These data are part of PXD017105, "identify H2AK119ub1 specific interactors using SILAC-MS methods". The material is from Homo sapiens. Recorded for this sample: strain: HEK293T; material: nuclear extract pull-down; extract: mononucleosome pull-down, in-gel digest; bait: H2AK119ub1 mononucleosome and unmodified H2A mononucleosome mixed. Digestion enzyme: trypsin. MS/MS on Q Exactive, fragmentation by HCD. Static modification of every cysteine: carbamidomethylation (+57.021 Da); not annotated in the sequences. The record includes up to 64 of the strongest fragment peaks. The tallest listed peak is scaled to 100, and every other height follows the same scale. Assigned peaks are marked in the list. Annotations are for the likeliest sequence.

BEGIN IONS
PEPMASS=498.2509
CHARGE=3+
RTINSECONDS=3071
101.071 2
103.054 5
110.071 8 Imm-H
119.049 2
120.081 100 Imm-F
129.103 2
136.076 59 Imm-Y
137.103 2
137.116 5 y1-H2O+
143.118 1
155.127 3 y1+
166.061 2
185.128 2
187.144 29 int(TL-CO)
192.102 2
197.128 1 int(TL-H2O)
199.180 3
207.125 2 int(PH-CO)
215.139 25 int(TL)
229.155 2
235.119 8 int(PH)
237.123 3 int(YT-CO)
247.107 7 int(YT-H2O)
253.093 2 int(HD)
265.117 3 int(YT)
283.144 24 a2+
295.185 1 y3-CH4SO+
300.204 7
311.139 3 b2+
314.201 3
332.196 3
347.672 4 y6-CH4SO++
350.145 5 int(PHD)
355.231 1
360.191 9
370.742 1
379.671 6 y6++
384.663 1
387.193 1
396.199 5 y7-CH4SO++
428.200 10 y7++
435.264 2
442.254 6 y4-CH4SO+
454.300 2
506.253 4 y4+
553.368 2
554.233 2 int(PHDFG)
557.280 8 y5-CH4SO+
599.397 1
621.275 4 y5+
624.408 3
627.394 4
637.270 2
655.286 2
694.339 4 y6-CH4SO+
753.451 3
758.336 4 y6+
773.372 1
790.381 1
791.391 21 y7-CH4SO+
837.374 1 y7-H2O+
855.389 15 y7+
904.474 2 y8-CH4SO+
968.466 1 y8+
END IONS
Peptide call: FYTLIPHDFGM[Oxidation]K[Label:13C(6)15N(2)]
Match probability: 90%
Mass error: -0.2 ppm
Intensity explained: 84%
Bonds covered: 7 of 11
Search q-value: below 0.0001
Protein's organism: Homo sapiens